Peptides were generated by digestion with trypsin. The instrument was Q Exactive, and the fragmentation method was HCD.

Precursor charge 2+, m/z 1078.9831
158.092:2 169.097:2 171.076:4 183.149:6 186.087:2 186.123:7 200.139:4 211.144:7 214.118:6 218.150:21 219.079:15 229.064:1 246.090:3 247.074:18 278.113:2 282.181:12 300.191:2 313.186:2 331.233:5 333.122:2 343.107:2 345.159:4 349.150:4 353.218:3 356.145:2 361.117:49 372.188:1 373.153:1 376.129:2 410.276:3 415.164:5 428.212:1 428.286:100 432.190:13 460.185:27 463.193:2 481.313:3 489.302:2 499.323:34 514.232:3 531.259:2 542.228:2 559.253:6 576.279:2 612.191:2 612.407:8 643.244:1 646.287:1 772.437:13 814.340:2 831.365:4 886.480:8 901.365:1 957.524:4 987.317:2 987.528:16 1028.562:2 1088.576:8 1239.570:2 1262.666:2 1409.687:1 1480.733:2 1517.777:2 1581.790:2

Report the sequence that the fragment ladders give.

Precursor m/z = 1078.9831, charge = 2+, neutral mass = 2155.952 Da.

y ions: C-terminus first, starting mass water plus a proton (19.018):
y2 218.150: +199.132 = a gap that could be A + K
y3 331.233: +113.083 = L/I
y4 428.286: +97.053 = P
y5 499.323: +71.037 = A
y6 612.407: +113.084 = L/I
y7 772.437: +160.030 = C(+57.02)
y8 886.480: +114.043 = N
y9 987.528: +101.048 = T
y10 1088.576: +101.048 = T
y11 1239.570: +150.994 = C(+47.98)
From the final y ion to the full peptide (MH+): 917.39 = unidentified residues

b ladder as read from the N-terminus, with a proton (1.007) as the base:
b2 247.074: +246.067 = a gap that could be D + M
b3 361.117: +114.043 = N
b4 460.185: +99.068 = V
b5 559.253: +99.068 = V
b6 646.287: +87.034 = S
b8 831.365: +185.078 = a gap that could be A + N, or G + Q

Across the two ladders, b 831.365 to the complement of y 1239.570: 87.03 = S

So far the sequence reads (246.067 Da)NVVS(185.078 Da)SC[Trioxidation]TTNC[Carbamidomethyl]LAPL(199.132 Da), with masses in place of the unread parts. Each L may be isoleucine.

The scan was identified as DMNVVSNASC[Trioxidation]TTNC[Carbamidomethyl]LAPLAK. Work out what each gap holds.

- DM: calculated 246.067, observed 246.067
- NA: calculated 185.080, observed 185.078
- AK: calculated 199.132, observed 199.132
Calculated mass 2155.955 Da; observed 2155.952 Da.

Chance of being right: 90%
What each peak is: {"158.092": "int(NA-CO)", "169.097": "int(AP)", "183.149": "int(PL-CO)", "186.087": "int(NA)", "186.123": "int(NV-CO)", "200.139": "y2-H2O", "211.144": "int(PL)", "214.118": "int(NV)", "218.150": "y2", "219.079": "a2", "229.064": "b2-H2O", "246.090": "int(MN)", "247.074": "b2", "282.181": "int(LAP)", "313.186": "int(NVV)", "331.233": "y3", "333.122": "a3", "343.107": "b3-H2O", "345.159": "int(MNV)", "353.218": "int(APLA)", "361.117": "b3", "372.188": "int(VSNA)", "376.129": "int(TNC[Carbamidomethyl])", "410.276": "y4-H2O", "428.286": "y4", "432.190": "a4", "460.185": "b4", "499.323": "y5", "531.259": "a5", "542.228": "b5-NH3", "559.253": "b5", "612.407": "y6", "646.287": "b6", "772.437": "y7", "814.340": "b8-NH3", "831.365": "b8", "886.480": "y8", "901.365": "b9-NH3", "987.528": "y9", "1088.576": "y10", "1239.570": "y11"}